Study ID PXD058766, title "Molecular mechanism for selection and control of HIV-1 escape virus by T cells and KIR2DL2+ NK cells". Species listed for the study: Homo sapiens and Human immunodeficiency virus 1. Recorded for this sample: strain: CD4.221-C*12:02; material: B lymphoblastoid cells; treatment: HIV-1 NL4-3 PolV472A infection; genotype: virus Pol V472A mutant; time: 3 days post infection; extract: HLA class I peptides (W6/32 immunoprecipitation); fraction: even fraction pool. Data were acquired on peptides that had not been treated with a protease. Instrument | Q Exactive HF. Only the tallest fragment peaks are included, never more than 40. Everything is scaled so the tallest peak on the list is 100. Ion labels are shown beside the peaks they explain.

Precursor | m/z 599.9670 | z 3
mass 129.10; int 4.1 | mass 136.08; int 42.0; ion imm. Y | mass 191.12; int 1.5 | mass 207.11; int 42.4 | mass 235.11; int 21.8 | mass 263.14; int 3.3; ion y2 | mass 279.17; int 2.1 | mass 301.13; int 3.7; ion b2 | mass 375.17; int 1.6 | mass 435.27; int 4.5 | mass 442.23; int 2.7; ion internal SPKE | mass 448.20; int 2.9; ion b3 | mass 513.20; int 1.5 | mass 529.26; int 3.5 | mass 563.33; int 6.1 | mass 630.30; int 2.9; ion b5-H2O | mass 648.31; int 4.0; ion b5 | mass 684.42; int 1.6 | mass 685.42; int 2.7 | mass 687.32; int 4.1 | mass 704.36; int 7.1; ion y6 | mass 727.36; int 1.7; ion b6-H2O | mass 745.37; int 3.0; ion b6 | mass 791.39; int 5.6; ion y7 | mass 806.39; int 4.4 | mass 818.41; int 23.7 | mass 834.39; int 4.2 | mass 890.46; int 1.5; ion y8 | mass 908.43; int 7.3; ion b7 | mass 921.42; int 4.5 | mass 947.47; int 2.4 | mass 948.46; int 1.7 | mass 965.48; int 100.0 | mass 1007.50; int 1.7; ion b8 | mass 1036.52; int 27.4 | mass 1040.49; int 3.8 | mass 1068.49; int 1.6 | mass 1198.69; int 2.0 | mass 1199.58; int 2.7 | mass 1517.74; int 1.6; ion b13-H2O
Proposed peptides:
1. YHFLSPYVSPKESPF (99%)
PTMs: none | Theoretical neutral mass: 1796.8774 Da | Backbone bonds with an ion: 8 of 14 | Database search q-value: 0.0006 | Protein's organism: Homo sapiens